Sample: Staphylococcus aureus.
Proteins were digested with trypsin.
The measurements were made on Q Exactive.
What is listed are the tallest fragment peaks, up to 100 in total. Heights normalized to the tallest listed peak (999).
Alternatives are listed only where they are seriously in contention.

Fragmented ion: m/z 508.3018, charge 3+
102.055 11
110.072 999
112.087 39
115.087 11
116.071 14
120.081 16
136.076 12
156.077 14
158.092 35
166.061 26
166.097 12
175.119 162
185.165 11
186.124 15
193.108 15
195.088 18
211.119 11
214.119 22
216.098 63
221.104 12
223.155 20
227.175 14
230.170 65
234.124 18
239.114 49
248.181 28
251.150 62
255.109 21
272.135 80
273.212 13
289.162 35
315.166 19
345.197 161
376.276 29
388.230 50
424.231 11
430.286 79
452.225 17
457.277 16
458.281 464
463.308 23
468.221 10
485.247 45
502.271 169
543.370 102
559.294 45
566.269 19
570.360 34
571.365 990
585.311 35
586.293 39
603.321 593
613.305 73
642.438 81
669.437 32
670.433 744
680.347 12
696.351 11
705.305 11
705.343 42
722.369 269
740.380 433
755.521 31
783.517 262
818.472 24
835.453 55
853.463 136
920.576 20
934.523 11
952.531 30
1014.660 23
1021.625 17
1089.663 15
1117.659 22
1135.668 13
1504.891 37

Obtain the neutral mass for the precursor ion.
The calculation (m/z − 1.00728) × 3 returns 1521.884 Da.

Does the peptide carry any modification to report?
Yes - a TMT 6/10/11-plex tag on the N-terminus.

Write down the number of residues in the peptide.
Residues: 11.

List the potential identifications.
(tmt)-DLLVLHTNVNR
How sure: confident, 99%

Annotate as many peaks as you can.
ion	m/z
Imm-H	110.072
Imm-R-NH3	112.087
y1-NH3	158.092
y1	175.119
int(NV-CO)	186.124
int(HT-CO)	211.119
int(NV)	214.119
int(TN)	216.098
int(HT-H2O)	221.104
int(LH-CO)	223.155
int(LL)	227.175
intact tag	230.170
int(HT)	239.114
int(LH)	251.150
y2-NH3	272.135
y2	289.162
int(TNV)	315.166
b1	345.197
y3	388.230
a2	430.286
int(HTNV)	452.225
b2	458.281
y4-NH3	485.247
y4	502.271
a3	543.370
b3	571.365
y5-H2O	585.311
y5-NH3	586.293
y5	603.321
a4	642.438
b4	670.433
y6-H2O	722.369
y6	740.380
a5	755.521
b5	783.517
y7-H2O	835.453
y7	853.463
b6	920.576
y8-H2O	934.523
y8	952.531
b7	1021.625
b8-H2O	1117.659
b8	1135.668

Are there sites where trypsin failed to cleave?
None were missed.

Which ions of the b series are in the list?
b1, b2, b3, b4, b5, b6, b7 and b8.

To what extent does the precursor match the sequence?
Calculated m/z 508.3016 implies an error of +0.4 ppm.

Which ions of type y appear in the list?
y1, y2, y3, y4, y5, y6, y7 and y8.